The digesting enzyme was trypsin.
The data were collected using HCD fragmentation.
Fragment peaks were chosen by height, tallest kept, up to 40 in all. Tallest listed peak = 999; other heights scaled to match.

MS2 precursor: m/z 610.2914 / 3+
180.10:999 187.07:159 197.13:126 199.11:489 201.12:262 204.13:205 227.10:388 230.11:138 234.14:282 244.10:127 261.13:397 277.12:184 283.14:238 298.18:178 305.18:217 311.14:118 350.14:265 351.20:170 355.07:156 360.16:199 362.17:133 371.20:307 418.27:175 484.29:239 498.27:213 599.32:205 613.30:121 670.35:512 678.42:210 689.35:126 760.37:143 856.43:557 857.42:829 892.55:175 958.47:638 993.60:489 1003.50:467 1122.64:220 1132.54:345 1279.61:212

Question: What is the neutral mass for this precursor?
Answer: (m/z − 1.00728) × 3 = 1827.852 Da.

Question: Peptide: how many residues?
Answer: It has 15 residues.

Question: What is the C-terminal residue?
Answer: K (lysine).

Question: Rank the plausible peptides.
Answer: TVGEYFEFWADLHSK (confidence 99%)

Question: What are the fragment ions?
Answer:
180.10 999 none
187.07 159 none
197.13 126 none
199.11 489 none
201.12 262 b2
204.13 205 none
227.10 388 none
230.11 138 none
234.14 282 y2
244.10 127 none
261.13 397 none
277.12 184 none
283.14 238 none
298.18 178 none
305.18 217 none
311.14 118 none
350.14 265 int. GEY
351.20 170 none
355.07 156 none
360.16 199 none
362.17 133 none
371.20 307 y3
418.27 175 none
484.29 239 y4
498.27 213 none
599.32 205 y5
613.30 121 none
670.35 512 y6
678.42 210 none
689.35 126 none
760.37 143 none
856.43 557 y7
857.42 829 none
892.55 175 none
958.47 638 none
993.60 489 none
1003.50 467 y8
1122.64 220 none
1132.54 345 y9
1279.61 212 y10
Likely also present: IM(ox)TPFDFFGK/2 at m/z 609.80, with y2 204.13, b2 261.13, y3 351.20, b3 362.17, y4 498.27, y5 613.30, y6 760.37, y7 857.42, y8 958.47